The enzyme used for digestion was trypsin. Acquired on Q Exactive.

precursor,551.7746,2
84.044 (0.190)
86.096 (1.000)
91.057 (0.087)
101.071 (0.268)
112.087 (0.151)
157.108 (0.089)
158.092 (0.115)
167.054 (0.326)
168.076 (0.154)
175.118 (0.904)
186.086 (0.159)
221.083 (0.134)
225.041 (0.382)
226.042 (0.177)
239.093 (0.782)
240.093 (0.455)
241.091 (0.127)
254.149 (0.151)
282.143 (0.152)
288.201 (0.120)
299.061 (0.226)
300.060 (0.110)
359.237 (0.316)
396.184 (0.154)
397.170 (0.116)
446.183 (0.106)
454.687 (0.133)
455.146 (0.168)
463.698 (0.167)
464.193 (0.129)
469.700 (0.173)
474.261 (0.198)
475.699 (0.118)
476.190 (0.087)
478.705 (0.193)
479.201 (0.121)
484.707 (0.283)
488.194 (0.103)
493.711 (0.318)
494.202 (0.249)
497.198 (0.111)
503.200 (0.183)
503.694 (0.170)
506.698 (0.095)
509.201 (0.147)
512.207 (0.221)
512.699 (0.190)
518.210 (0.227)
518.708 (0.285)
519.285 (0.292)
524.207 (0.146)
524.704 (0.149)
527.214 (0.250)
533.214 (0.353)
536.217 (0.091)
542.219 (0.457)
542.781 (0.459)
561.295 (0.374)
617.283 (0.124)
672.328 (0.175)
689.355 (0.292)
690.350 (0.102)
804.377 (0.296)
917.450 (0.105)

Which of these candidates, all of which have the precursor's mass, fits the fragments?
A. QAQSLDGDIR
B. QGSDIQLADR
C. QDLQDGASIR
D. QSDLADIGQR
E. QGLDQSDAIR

Final answer: E, QGLDQSDAIR.

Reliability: very high
Assigned peaks:
84.044: Q-NH3 immonium
86.096: L/I immonium
101.071: a1
112.087: R-NH3 immonium
157.108: y1-H2O
158.092: a2
168.076: b2-H2O
175.118: y1
186.086: b2
282.143: b3-NH3
288.201: y2
359.237: y3
396.184: b4-H2O
397.170: b4-NH3
474.261: y4
561.295: y5
672.328: y6-NH3
689.355: y6
804.377: y7